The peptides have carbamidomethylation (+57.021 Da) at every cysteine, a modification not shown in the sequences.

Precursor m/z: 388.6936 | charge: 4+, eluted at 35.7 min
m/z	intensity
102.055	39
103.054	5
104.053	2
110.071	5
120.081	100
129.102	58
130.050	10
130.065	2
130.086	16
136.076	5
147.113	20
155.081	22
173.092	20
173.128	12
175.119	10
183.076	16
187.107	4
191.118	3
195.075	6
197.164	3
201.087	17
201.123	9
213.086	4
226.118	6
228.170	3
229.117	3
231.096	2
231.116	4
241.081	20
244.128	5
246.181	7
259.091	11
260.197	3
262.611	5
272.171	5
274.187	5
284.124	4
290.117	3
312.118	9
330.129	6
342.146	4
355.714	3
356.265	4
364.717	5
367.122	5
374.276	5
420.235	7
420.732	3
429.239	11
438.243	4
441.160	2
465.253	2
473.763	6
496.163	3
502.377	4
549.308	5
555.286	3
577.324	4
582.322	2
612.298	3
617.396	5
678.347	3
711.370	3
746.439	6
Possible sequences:
1. EAEEFAEEDKKVK | confident
Theoretical neutral mass: 1550.7464 Da | Precursor mass error: -0.7 ppm | Matched intensity: 67% | Bond coverage: 9 of 12 | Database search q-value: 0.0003 | Neutral mass: 1550.745 Da | Order taken from the database: E1-A2, E4-F5, D9-K10
Fragment annotation:
| m/z | ion |
|---|---|
| 147.113 | y1 |
| 246.181 | y2 |
| 374.276 | y3 |
| 617.396 | y5 |
| 746.439 | y6 |
| 438.243 | y7(2+) |
| 473.763 | y8(2+) |
| 201.087 | b2 |
| 330.129 | b3 |
| 129.102 | y1-H2O |
| 130.086 | y1-NH3 |
| 228.170 | y2-H2O |
| 356.265 | y3-H2O |
| 364.717 | y6-H2O(2+) |
| 429.239 | y7-H2O(2+) |
| 465.253 | y8-NH3(2+) |
| 183.076 | b2-H2O |
| 312.118 | b3-H2O |
| 441.160 | b4-H2O |
| 102.055 | a1 |
| 173.092 | a2 |
| 231.096 | int(EE-CO) |
| 241.081 | int(EE-H2O) |
| 244.128 | int(DK) |
| 259.091 | int(EE) |
| 120.081 | immonium F |

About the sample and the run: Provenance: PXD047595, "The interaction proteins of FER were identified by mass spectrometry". Material from Arabidopsis thaliana was analysed. For digestion, trypsin was used. Spectra from Q Exactive Plus, fragmentation method HCD.